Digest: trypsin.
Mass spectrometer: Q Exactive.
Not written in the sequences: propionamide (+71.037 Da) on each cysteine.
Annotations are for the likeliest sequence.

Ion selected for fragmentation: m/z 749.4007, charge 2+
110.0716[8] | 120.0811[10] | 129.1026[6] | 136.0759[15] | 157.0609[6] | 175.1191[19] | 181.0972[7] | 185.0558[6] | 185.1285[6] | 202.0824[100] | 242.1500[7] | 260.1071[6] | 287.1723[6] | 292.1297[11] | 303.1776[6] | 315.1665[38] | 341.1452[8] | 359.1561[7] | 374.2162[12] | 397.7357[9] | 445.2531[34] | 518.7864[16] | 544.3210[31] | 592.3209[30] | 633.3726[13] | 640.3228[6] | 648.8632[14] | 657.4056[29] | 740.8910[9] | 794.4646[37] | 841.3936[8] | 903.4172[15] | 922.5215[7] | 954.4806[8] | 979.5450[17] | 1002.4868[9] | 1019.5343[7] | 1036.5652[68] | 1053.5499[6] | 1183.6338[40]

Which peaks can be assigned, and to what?
175.12	y1
303.18	y2
374.22	y3
445.25	y4
544.32	y5
657.41	y6
794.46	y7
397.74	y7++
922.52	y8
979.55	y9
1036.57	y10
518.79	y10++
1183.63	y11
592.32	y11++
648.86	y12++
202.08	b2
315.17	b3
841.39	b8
954.48	b9
1053.55	b10
1019.53	y10-NH3
185.06	b2-NH3
287.17	a3
740.89	precursor-NH3++
242.15	VAA internal
110.07	H immonium
120.08	F immonium

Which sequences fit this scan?
SNLFGGQHLVAAQR
Certainty: 99%
Also possible: none close

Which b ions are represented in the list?
b2, b3, b8, b9 and b10.

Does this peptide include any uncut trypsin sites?
Zero.

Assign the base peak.
The peak at m/z 202.0824 is b2: the first 2 residues (SN), charge 1+.

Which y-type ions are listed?
y1, y2, y3, y4, y5, y6, y7, y8, y9, y10, y11 and y12.